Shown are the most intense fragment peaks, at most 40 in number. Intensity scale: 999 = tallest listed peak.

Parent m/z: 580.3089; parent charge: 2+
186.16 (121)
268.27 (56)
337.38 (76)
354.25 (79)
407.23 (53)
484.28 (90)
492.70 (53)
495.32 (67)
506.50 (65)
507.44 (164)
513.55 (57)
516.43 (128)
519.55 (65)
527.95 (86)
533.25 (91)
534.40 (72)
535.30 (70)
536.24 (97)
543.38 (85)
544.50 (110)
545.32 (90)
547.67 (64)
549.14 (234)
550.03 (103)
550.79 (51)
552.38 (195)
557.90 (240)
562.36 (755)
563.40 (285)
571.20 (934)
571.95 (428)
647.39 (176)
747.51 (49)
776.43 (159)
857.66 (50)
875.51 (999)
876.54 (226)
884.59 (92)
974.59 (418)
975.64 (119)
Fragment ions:
| m/z | ion |
|---|---|
| 484.28 | y4 |
| 647.39 | y5 +Y |
| 776.43 | y6 +E |
| 875.51 | y7 +V |
| 974.59 | y8 +V |
| 186.16 | b1 +[Carbamidomethyl]-K |
| 513.55 | b4 +VVE |
| 747.51 | b6 +YA |
| 884.59 | b7 +H |
| 507.44 | b8²⁺ +E |
| 268.27 | b2-NH3 |
| 495.32 | b4-H2O |
| 571.20 | parent-H2O²⁺ |
| 876.54 | y7 13C |
| 975.64 | y8 13C |
Candidate: [Carbamidomethyl]-KVVEYAHEK, probability 0.65; K[Carbamidomethyl]VVEYAHEK, probability 0.20
From protein: Fructose-bisphosphate aldolase (fba, P67477) | Location: 122-130 | Species: Staphylococcus aureus | Precursor neutral mass: 1158.603 Da

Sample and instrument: The sample is from Staphylococcus aureus subsp. aureus str. Newman. Digestion of the proteins employed trypsin. Fragmentation method: CID. Fragment tolerance: 0.5 m/z.